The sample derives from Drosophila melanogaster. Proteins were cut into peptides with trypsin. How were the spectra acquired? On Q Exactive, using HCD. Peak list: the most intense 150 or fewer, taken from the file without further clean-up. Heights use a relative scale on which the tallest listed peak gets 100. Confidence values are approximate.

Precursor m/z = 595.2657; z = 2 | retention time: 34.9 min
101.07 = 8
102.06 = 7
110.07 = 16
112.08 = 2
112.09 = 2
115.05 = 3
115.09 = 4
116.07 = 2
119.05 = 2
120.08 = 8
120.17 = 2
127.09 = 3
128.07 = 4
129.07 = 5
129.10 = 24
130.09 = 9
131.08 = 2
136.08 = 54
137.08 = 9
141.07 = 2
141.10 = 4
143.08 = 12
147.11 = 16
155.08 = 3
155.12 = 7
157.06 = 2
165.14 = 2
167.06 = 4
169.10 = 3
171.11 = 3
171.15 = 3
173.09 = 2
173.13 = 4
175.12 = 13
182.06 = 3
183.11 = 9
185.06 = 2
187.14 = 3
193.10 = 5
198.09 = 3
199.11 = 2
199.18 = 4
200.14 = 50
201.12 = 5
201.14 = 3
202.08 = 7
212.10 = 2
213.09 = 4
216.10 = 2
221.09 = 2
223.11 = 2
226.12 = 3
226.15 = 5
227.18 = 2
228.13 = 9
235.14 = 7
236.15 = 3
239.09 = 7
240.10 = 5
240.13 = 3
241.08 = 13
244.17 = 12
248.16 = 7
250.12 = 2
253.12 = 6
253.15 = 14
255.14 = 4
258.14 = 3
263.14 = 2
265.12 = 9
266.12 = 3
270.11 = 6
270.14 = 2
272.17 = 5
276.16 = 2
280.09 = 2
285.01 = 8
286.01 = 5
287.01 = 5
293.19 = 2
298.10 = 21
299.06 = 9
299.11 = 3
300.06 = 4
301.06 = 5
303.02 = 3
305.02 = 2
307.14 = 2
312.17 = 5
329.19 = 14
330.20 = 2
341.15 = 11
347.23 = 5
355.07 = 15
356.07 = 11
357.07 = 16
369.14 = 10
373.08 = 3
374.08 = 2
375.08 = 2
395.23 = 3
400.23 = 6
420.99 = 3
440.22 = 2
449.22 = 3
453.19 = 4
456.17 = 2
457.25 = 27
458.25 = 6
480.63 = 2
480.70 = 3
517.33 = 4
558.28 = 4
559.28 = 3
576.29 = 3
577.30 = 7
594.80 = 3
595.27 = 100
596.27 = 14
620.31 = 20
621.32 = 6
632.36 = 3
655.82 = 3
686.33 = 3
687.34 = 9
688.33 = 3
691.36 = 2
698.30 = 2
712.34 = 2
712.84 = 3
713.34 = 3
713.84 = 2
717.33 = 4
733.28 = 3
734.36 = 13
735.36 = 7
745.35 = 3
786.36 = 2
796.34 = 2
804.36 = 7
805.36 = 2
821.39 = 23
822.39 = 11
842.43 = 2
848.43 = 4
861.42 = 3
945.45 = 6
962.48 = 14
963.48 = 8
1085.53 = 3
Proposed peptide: [Gln->pyro-Glu]-QEGASNYGAGPR
Certainty: 99%
Modified residues: cyclisation to pyroglutamate on the N-terminus; Molecular formula: C49H72N16O19; Monoisotopic mass: 1188.5160 Da; Error: +0.7 ppm; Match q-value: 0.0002; Precursor neutral mass: 1188.517 Da; Order not shown by the fragments: Q1-E2
Peak assignments: 595.27 -> precursor 2+, 136.08 -> Y immonium, 457.25 -> y5, 821.39 -> y8, 298.10 -> b3, 620.31 -> y6, 329.19 -> y3, 241.08 -> b2, 734.36 -> y7, 175.12 -> y1, 341.15 -> a4, 822.39 -> y8 13C, 369.14 -> b4, 137.08 -> Y immonium 13C, 101.07 -> Q immonium, 804.36 -> y8-NH3, 102.06 -> E immonium, 735.36 -> y7 13C, 621.32 -> y6 13C, 458.25 -> y5 13C, 270.11 -> a3, 400.23 -> y4, 312.17 -> y3-NH3, 272.17 -> y2, 213.09 -> a2, 717.33 -> y7-NH3, 255.14 -> y2-NH3, 733.28 -> b7, 198.09 -> int(GAS-H2O), 226.12 -> int(AGP), 299.11 -> b3 13C, 330.20 -> y3 13C, 440.22 -> y5-NH3, 216.10 -> int(GAS), 280.09 -> b3-H2O, 456.17 -> b5, 805.36 -> y8-NH3 13C, 112.09 -> R-NH3 immonium